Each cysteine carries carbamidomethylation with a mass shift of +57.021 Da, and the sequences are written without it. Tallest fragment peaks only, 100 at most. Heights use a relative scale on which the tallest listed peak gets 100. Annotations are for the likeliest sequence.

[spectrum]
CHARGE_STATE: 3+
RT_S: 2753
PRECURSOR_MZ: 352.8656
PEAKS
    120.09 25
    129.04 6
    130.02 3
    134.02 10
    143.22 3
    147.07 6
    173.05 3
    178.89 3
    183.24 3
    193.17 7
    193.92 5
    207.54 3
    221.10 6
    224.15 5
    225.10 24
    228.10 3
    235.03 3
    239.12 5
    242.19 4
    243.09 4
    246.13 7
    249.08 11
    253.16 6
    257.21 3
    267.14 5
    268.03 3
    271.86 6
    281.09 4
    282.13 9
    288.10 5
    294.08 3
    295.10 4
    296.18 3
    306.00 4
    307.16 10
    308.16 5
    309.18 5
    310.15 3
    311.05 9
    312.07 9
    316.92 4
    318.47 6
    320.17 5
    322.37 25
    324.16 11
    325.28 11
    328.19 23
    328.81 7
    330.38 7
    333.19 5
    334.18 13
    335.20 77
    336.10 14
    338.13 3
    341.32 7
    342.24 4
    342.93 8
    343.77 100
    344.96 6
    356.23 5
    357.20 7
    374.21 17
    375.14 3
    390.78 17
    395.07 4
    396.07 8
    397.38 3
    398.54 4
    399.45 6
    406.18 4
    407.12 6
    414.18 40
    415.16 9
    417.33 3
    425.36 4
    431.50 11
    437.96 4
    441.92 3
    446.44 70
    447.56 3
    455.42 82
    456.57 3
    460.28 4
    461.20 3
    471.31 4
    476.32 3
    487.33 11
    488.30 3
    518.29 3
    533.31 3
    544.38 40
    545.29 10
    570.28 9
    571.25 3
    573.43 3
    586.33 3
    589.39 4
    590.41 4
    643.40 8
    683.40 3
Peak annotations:
ion	m/z
y1 +K	147.07
y3 +QV	374.21
y4 +I	487.33
y5 +G	544.38
y6 +V	643.40
y6 2+	322.37
y7 2+ +H	390.78
y8 2+ +E	455.42
b3 +FEH	414.18
b5 +VG	570.28
b6 +I	683.40
a2	249.08
imm. F	120.09
y3 iso1	375.14
b3 iso1	415.16
y4 iso1	488.30
y5 iso1	545.29
b5 iso1	571.25
Top candidate: FEHVGIQVK (99%)
Modifications: none
Elemental formula: C49H77N13O13
Matched intensity: 31%
Bond coverage: 7 of 8
Protein's organism: Thermaerobacillus caldiproteolyticus
Stretches of unproven order: Q7-V8

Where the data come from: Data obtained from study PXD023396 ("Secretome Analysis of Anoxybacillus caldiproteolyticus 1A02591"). Sample: Thermaerobacillus caldiproteolyticus. Recorded for this sample: strain: 1A02591; material: culture supernatant (secretome); medium: casein medium (0.3% casein, 0.2% yeast extract, artificial seawater, pH 7.5); time: 12 h growth at 55°C; extract: TCA/acetone precipitated proteins, trypsin digest; genome: JAEILW000000000. Proteins were digested with trypsin. Setup: LTQ Orbitrap Elite, CID. Fragments were measured at unit resolution, so match them within 0.5 m/z.